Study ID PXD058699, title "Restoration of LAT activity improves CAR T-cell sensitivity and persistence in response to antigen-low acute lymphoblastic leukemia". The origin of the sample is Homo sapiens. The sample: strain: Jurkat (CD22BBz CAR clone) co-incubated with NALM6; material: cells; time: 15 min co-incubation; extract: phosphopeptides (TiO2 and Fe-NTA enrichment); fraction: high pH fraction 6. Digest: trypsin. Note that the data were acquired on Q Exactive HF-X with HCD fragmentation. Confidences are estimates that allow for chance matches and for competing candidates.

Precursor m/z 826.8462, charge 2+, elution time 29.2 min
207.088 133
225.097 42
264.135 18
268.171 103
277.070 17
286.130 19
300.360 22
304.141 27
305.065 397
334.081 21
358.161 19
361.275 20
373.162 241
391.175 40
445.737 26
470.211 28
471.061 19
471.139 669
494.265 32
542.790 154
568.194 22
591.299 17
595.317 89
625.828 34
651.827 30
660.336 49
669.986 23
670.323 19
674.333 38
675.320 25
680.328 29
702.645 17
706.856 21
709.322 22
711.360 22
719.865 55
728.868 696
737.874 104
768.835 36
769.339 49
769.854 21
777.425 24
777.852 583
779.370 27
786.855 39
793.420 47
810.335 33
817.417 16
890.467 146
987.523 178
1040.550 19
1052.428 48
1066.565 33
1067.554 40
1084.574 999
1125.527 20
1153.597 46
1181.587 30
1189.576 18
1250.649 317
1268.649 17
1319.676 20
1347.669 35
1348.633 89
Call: HS[Phospho]PS[Phospho]PPPPTPTESR[Label:13C(6)] (99%)
Elemental formula: C58[13C]6H101N19O28P2; Monoisotopic mass: 1651.6740 Da; Mass error: +2.3 ppm; Bond coverage: 7 of 13; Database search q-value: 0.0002; Species: Homo sapiens; Precursor neutral mass: 1651.678 Da
Annotated peaks: 268.171 y2 +SR[Label:13C(6)] | 595.317 y5 +PTE | 793.420 y7 +PT | 890.467 y8 +P | 445.737 y8^2 | 987.523 y9 +P | 494.265 y9^2 | 1084.574 y10 +P | 542.790 y10^2 | 1348.633 y12 +PS[Phospho] | 305.065 b2 +HS[Phospho] | 1066.565 y10-H2O | 1067.554 y10-NH3 | 1153.597 y11-H3PO4 | 1250.649 y12-H3PO4 | 625.828 y12-H3PO4^2 | 709.322 y13-H3PO4^2 | 207.088 b2-H3PO4 | 304.141 b3-H3PO4 | 471.139 b4-H3PO4 | 568.194 b5-H3PO4 | 277.070 a2 | 777.852 parent-H3PO4^2